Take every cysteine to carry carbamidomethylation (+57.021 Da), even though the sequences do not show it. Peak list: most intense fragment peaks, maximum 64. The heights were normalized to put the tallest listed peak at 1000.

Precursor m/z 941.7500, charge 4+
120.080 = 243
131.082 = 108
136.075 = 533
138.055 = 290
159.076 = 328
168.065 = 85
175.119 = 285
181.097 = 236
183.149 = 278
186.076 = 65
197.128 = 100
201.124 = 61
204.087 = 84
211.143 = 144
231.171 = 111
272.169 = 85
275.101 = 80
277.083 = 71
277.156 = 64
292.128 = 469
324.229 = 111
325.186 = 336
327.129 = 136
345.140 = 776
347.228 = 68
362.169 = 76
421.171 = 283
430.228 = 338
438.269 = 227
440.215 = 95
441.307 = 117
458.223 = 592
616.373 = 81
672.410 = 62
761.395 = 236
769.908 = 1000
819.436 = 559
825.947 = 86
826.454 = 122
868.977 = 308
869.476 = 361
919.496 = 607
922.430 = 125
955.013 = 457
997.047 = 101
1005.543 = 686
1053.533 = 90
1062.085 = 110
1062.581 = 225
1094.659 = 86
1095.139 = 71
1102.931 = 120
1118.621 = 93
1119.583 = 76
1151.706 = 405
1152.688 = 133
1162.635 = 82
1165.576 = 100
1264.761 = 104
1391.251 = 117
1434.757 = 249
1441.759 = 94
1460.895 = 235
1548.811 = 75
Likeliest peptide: SAADIPIN(deam)ISETDLSLLTATVVPPSGREEPCLLKR (confidence 0.85)
Modifications: deamidation on N8
Elemental formula: C163H275N43O56S
Theoretical neutral mass: 3762.9714 Da
Explained intensity: 61%
Species: Homo sapiens
Annotation: 131.08 = a2, 159.08 = b2, 175.12 = y1, 183.15 = internal IP-28, 197.13 = internal VP, 201.12 = internal IS, 211.14 = internal IP, 324.23 = internal IPI, 327.13 = b4-18, 345.14 = b4, 430.23 = a5, 440.22 = b5-18, 458.22 = b5, 761.40 = y13-17^2, 769.91 = y13^2, 819.44 = y14^2, 868.98 = y15^2, 869.48 = y15^2 M+1, 919.50 = y16^2, 955.01 = y17^2, 1005.54 = y18^2, 1062.09 = y19^2, 1062.58 = y19^2 M+1, 1102.93 = y30^3, 1118.62 = y20^2, 1391.25 = y25^2, 1434.76 = y26^2, 1441.76 = y12, 1548.81 = y28^2

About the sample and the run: Species of origin: Homo sapiens. Experimental condition: material: urine; clinical group: healthy; extract: protein fraction (ultrafiltration retentate, digested); fraction: fraction 6; method: LC-MS/MS, Q Exactive. Fragmentation method: HCD.